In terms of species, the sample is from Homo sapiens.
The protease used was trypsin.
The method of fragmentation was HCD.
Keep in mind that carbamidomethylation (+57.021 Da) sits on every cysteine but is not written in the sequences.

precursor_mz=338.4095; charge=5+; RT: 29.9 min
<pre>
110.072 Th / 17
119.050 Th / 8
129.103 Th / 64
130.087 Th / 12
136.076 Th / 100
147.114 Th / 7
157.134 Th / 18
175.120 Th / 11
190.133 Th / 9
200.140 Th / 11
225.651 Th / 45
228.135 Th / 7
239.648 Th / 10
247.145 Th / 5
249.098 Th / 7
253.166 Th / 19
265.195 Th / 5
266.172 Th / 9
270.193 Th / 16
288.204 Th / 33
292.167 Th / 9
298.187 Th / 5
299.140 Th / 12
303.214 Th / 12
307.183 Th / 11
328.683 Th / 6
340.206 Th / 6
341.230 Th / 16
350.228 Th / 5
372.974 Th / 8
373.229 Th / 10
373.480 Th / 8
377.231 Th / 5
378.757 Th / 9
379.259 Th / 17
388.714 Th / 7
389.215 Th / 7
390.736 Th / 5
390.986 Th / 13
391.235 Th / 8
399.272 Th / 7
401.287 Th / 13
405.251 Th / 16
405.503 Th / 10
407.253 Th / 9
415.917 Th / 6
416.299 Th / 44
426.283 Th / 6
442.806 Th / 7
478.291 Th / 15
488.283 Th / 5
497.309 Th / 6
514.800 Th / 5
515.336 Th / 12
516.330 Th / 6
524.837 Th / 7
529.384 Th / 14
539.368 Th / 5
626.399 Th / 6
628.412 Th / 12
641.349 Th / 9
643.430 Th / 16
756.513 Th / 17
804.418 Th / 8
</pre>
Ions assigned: y1 +K at 147.114; y2 +R at 303.214; y3 +I at 416.299; y4 +I at 529.384; y4++ at 265.195; y5 +N at 643.430; y6 +L at 756.513; y6++ at 378.757; y7++ +K at 442.806; b3 +ALR at 341.230; b4 +H at 478.291; b4++ at 239.648; b5 +Y at 641.349; b6 +Y at 804.418; y1-H2O at 129.103; y1-NH3 at 130.087; y3-NH3 at 399.272; y3-NH3++ at 200.140; y5-NH3 at 626.399; a2 at 157.134; int LN at 228.135; int LR at 270.193; int YK at 292.167; int YKL at 405.251; int LRH at 407.253; immonium H at 110.072; immonium Y at 136.076
Candidates:
1. ALRHYYKLNIIRK (very strong, 99%)
PTMs: none
Formula: C79H130N24O17
Calculated monoisotopic mass: 1687.0046 Da
Mass error: +3.9 ppm
Cleavages seen: 10 of 12
Neutral mass: 1687.011 Da
Residues the ladder does not order: A1-R3